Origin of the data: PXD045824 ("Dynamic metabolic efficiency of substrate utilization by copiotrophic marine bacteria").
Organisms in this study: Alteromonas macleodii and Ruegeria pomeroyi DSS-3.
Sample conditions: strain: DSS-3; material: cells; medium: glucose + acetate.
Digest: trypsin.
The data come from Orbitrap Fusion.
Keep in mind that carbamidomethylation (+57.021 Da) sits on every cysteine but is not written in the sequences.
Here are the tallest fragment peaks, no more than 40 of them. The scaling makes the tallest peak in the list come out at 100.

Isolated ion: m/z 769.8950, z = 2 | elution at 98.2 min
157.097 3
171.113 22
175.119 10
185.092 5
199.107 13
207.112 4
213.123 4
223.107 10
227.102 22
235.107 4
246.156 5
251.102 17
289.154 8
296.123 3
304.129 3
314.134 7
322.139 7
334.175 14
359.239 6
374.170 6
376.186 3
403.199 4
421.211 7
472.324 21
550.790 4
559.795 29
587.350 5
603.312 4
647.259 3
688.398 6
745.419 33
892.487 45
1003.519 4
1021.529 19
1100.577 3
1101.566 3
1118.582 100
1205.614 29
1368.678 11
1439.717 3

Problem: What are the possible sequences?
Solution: VAYSPEFGTDILAR
Estimated confidence: 99%
Other possibilities: none

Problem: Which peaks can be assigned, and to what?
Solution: 157.097 internal SP-CO | 171.113 b2 | 175.119 y1 | 185.092 internal SP | 199.107 internal PE-CO | 207.112 internal AY-CO | 223.107 internal YS-CO | 227.102 internal PE | 235.107 internal AY | 246.156 y2 | 251.102 internal YS | 296.123 internal SPE-H2O | 304.129 internal AYS-H2O | 314.134 internal SPE | 322.139 internal AYS | 334.175 b3 | 359.239 y3 | 374.170 internal PEF | 403.199 b4-H2O | 421.211 b4 | 472.324 y4 | 550.790 y10-H2O++ | 559.795 y10++ | 587.350 y5 | 603.312 y11++ | 688.398 y6 | 745.419 y7 | 892.487 y8 | 1003.519 y9-H2O | 1021.529 y9 | 1100.577 y10-H2O | 1101.566 y10-NH3 | 1118.582 y10 | 1205.614 y11 | 1368.678 y12 | 1439.717 y13

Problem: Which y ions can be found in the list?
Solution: y1, y2, y3, y4, y5, y6, y7, y8, y9, y10, y11, y12 and y13.

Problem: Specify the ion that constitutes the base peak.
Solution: At m/z 1118.582: y10, corresponding to the last 10 residues (PEFGTDILAR), charge 1+.

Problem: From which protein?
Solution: Oxidoreductase, Gfo/Idh/MocA family (SPO0865, Q5LV37, Ruegeria pomeroyi), residues 205 to 218.

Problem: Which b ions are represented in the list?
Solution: b2, b3 and b4.